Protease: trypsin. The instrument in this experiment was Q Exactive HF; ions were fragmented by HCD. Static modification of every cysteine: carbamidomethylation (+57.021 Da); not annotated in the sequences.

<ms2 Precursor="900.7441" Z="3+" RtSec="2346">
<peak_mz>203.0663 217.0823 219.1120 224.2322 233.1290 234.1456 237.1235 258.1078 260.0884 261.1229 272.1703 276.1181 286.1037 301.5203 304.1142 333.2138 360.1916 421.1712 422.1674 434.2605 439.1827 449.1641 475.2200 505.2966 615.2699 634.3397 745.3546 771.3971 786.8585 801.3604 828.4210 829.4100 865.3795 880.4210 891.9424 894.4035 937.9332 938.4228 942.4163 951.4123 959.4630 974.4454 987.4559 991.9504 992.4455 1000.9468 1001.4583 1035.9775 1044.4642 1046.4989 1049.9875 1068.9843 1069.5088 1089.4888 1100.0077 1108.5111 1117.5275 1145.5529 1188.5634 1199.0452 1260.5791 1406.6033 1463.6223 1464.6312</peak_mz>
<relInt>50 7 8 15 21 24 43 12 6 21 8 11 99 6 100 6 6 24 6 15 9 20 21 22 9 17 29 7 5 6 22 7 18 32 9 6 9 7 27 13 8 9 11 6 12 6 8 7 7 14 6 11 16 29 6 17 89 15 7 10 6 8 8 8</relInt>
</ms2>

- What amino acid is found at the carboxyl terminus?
  The residue is lysine (K).

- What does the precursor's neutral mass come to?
  2699.210 Da. Working: subtract the proton mass 1.00728 from the m/z, then multiply by 3.

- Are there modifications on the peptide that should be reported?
  Negative.

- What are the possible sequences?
  SDTYPYVDVREDDVSMGHEATVSK
Probability: 99%

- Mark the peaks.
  {"b2": 203.0663, "int DT": 217.0823, "int YP-CO": 233.1290, "y2": 234.1456, "int YP": 261.1229, "a3": 276.1181, "b3-H2O": 286.1037, "b3": 304.1142, "y3": 333.2138, "int PYV": 360.1916, "y4": 434.2605, "b4-H2O": 449.1641, "int PYVD": 475.2200, "y5": 505.2966, "y6": 634.3397, "y7": 771.3971, "y8": 828.4210, "y16^2+": 880.4210, "y17^2+": 937.9332, "y9-NH3": 942.4163, "y9": 959.4630, "y18^2+": 987.4559, "y10": 1046.4989, "y19^2+": 1068.9843, "y20-H2O^2+": 1108.5111, "y20^2+": 1117.5275, "y11": 1145.5529, "y21^2+": 1199.0452, "y12": 1260.5791}

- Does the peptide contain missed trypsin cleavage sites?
  1; cleavage was missed after R10.

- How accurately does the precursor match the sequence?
  Against the calculated m/z of 900.7413, the error is +3.1 ppm.

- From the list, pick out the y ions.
  y2, y3, y4, y5, y6, y7, y8, y9, y10, y11, y12, y16, y17, y18, y19, y20 and y21.

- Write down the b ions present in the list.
  b2 and b3.